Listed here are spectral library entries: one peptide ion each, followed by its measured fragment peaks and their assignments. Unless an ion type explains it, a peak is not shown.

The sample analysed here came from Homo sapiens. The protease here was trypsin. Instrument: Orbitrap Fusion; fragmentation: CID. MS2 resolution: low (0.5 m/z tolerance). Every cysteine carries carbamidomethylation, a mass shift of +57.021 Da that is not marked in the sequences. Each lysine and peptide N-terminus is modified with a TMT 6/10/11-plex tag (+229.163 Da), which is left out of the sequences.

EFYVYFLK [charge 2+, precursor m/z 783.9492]
* 768.28	100 b4
* 799.49	92 y4
* 376.20	50 y1
* 898.57	46 y5
* 669.26	46 b3
* 931.56	44 b5
* 774.88	40 precursor-H2O^2
* 1208.93	40 y7
* 636.35	38 y3
* 1061.68	34 y6
* 506.19	27 b2
* 489.26	24 y2
* 750.33	19 b4-H2O
* 1078.56	18 b6
* 359.22	18 b1
* 618.25	15 y3-H2O
* 1060.47	10 b6-H2O
How sure: secure, 99%